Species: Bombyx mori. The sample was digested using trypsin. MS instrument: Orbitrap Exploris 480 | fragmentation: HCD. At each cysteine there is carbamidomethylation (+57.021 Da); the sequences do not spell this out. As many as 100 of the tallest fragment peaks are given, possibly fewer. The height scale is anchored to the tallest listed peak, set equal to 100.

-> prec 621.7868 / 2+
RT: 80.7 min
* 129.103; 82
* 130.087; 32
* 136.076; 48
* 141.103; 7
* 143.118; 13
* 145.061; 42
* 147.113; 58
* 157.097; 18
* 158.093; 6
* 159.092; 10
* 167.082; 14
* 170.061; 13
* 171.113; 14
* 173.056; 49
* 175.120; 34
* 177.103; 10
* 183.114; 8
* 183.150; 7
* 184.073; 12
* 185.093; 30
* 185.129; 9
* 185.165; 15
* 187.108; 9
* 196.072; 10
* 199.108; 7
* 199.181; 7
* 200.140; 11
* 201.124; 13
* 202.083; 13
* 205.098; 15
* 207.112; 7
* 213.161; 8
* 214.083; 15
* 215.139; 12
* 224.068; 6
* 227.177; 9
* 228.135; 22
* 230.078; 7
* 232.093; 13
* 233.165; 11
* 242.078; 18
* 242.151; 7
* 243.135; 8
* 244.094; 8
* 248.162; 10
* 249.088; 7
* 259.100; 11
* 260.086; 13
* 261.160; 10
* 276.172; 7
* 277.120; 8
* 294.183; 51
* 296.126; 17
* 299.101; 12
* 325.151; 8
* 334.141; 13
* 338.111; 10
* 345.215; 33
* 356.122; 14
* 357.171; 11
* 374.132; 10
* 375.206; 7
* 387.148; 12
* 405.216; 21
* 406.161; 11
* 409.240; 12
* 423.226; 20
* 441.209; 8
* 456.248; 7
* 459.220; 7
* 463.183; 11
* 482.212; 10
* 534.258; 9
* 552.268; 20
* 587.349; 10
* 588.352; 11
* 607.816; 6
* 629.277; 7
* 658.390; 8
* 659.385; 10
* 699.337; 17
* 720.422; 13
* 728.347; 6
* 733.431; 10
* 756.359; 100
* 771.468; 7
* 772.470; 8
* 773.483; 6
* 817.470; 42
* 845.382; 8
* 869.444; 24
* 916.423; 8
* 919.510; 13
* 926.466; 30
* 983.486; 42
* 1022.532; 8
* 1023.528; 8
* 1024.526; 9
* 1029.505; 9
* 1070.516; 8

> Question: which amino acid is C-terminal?
Lysine (K)

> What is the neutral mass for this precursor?
Result 1241.559 Da; calc: (m/z − 1.00728) × 2.

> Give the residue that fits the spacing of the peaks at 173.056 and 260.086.
The spacing comes out at 87.030. That corresponds to serine (S), residue mass 87.032.

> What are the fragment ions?
129.103  y1-H2O
130.087  y1-NH3
145.061  a2
147.113  y1
173.056  b2
184.073  GSG-H2O internal
202.083  GSG internal
228.135  GGL internal
232.093  a3
242.078  b3-H2O
260.086  b3
276.172  y2-H2O
294.183  y2
299.101  b4-H2O
334.141  GFE internal
356.122  b5-H2O
374.132  b5
375.206  GLGF internal
405.216  y3-H2O
406.161  FEE internal
423.226  y3
463.183  GFEE internal
534.258  y4-H2O
552.268  y4
699.337  y5
756.359  y6
869.444  y7
926.466  y8
983.486  y9
1070.516  y10

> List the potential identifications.
1. DGSGGLGFEEFK - 99%

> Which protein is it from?
Calpain-A-like (A0A8R2RAF7), residues 846 to 857 (not unique: other genes encoding it, 6).

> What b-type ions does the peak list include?
b2, b3 and b5.

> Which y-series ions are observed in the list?
y1, y2, y3, y4, y5, y6, y7, y8, y9 and y10.

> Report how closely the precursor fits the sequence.
The expected m/z is 621.7855, making the error +2.1 ppm.